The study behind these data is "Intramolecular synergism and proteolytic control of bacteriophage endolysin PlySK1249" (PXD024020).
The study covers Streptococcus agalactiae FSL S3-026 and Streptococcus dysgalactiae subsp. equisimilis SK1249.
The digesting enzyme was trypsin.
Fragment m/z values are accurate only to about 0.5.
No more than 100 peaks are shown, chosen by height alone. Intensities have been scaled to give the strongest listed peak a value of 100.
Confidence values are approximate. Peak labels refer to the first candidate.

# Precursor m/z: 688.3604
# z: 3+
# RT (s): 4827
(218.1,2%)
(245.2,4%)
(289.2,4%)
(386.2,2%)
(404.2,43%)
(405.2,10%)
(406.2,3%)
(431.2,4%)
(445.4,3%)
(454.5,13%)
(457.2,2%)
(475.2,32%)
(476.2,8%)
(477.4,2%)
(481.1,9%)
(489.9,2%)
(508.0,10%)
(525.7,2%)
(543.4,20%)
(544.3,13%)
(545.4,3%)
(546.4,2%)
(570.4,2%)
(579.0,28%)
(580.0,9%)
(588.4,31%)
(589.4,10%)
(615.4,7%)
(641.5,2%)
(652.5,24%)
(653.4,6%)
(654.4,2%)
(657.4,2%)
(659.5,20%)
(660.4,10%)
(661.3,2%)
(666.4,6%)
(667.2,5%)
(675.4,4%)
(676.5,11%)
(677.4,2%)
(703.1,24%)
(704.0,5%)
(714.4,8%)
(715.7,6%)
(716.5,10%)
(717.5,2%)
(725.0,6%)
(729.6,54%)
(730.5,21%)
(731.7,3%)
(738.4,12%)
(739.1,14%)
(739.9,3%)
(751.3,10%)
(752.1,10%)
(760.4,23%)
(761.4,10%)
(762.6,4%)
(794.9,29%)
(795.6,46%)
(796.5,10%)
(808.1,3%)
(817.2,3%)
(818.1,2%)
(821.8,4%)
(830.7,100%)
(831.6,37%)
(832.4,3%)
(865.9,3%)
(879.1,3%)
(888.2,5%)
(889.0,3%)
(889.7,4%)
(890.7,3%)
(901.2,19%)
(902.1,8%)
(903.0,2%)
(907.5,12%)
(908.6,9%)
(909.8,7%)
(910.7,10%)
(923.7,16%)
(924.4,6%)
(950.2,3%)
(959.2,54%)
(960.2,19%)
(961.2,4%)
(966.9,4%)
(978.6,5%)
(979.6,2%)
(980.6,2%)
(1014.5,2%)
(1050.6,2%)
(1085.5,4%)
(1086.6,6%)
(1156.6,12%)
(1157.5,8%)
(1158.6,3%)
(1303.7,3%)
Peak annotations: y2 +AK (218.1); y3 +A (289.2); y4 +D (404.2); y5 +A (475.2); y6 +L (588.4); y7 +A (659.5); y8 +T (760.4); y9 +F (907.5); y9++ (454.5); y10 +A (978.6); y14++ (675.4); y15++ +V (725.0); b2 +ML (245.2); b4 +AD (431.2); b6 +LA (615.4); b7 +V (714.4); b10 +NDA (1014.5); b10++ (508.0); b11 +A (1085.5); b11++ (543.4); b12 +A (1156.6); b12++ (579.0); b13 +F (1303.7); b13++ (652.5); b14++ +T (703.1); b15++ +A (738.4); b16++ +L (794.9); b17++ +A (830.7); b19++ +DA (923.7); b20++ +A (959.2); y4-H2O (386.2); b15-H2O++ (729.6); y4 M+1 (405.2); y5 M+1 (476.2); y6 M+1 (589.4); y7 M+1 (660.4); y8 M+1 (761.4); y9 M+1 (908.6); y10 M+1 (979.6); b12 M+1 (1157.5)
Best hit: MLADLAVNDAAAFTALADAAK
Confidence: 90%
Modifications: none
Elemental formula: C90H147N23O30S
Theoretical neutral mass: 2062.0405 Da
Backbone bonds with an ion: 15 of 20
Protein's organism: Streptococcus agalactiae